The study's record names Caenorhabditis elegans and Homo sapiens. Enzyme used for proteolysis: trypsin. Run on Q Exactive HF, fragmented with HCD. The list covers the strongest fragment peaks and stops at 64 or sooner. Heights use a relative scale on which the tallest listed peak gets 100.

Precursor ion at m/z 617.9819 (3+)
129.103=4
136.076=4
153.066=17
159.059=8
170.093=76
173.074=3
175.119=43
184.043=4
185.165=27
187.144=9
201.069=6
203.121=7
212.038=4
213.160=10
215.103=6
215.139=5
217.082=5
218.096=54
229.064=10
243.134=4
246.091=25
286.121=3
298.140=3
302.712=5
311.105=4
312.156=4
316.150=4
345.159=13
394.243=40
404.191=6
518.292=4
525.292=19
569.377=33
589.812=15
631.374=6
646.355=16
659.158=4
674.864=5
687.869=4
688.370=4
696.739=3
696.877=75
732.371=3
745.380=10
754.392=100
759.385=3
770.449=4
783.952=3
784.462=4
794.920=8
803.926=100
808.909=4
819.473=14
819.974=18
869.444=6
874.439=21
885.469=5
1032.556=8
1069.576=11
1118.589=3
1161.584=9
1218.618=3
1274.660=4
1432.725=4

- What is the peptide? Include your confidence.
  NMVDTLEFDRLTLER (confident)

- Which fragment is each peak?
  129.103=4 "none"
136.076=4 "none"
153.066=17 "none"
159.059=8 "none"
170.093=76 "none"
173.074=3 "none"
175.119=43 "y1"
184.043=4 "none"
185.165=27 "none"
187.144=9 "int. TL-CO"
201.069=6 "none"
203.121=7 "none"
212.038=4 "none"
213.160=10 "none"
215.103=6 "int. VD"
215.139=5 "int. TL"
217.082=5 "int. DT"
218.096=54 "a2"
229.064=10 "b2-NH3"
243.134=4 "int. LE"
246.091=25 "b2"
286.121=3 "none"
298.140=3 "int. VDT-H2O"
302.712=5 "none"
311.105=4 "none"
312.156=4 "none"
316.150=4 "int. VDT"
345.159=13 "b3"
394.243=40 "y6++"
404.191=6 "none"
518.292=4 "y4"
525.292=19 "y8++"
569.377=33 "none"
589.812=15 "y9++"
631.374=6 "y5"
646.355=16 "y10++"
659.158=4 "none"
674.864=5 "none"
687.869=4 "y11-H2O++"
688.370=4 "y11-NH3++"
696.739=3 "none"
696.877=75 "y11++"
732.371=3 "none"
745.380=10 "y12-H2O++"
754.392=100 "y12++"
759.385=3 "none"
770.449=4 "y6-NH3"
783.952=3 "none"
784.462=4 "none"
794.920=8 "y13-H2O++"
803.926=100 "y13++"
808.909=4 "none"
819.473=14 "none"
819.974=18 "none"
869.444=6 "y14++"
874.439=21 "none"
885.469=5 "none"
1032.556=8 "y8-NH3"
1069.576=11 "none"
1118.589=3 "none"
1161.584=9 "y9-NH3"
1218.618=3 "none"
1274.660=4 "none"
1432.725=4 "none"

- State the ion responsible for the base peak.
  m/z 803.926 is labelled y13++, which refers to the last 13 residues (VDTLEFDRLTLER), charge 2+.

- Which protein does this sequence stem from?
  SH3 domain-containing protein (eps-8, A0A4V0IJW4, Caenorhabditis elegans), residues 489 to 503.

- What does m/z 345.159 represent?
  Peak at m/z 345.159, assigned b3: the first 3 residues (NMV), charge 1+.

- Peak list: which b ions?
  b2 and b3.